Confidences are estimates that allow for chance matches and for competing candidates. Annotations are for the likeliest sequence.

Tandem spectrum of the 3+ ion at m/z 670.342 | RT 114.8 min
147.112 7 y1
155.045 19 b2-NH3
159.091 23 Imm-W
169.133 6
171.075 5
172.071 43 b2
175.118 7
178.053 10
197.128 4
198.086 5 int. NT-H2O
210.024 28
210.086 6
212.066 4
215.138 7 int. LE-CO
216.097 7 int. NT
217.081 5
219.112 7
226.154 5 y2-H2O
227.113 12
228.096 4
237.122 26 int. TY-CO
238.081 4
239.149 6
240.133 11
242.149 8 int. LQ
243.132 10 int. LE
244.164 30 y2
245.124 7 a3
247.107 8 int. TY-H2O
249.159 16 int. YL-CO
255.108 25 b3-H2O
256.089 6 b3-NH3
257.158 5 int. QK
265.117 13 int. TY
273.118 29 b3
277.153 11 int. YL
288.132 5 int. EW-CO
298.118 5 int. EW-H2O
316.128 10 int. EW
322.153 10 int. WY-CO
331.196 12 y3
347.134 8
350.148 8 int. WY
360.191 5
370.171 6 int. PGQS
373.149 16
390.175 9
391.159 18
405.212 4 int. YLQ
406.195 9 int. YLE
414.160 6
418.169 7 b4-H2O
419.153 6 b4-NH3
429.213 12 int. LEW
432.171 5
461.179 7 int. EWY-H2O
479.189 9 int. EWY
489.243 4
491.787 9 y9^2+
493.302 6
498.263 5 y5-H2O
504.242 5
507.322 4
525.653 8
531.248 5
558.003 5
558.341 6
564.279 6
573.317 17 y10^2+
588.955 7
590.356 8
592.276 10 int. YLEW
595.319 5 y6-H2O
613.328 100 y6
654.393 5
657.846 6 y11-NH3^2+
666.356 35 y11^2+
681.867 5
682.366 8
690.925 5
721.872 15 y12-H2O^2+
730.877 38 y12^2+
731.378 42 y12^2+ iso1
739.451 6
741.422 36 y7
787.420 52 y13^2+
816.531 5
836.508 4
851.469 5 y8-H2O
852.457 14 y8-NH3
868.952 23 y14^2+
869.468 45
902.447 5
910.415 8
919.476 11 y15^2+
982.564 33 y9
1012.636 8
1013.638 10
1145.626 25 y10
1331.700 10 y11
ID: GNTYLEWYLQKPGQSPK, probability 0.99
Modifications: none | Share of listed intensity explained: 71% | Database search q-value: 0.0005 | Observed mass: 2008.004 Da | Residues whose order the peaks leave open: G1-N2, L9-Q10, P12-Q14

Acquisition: Species listed for the study: Homo sapiens and Mus musculus. Proteins were proteolysed with trypsin. The experiment used Q Exactive as its mass spectrometer.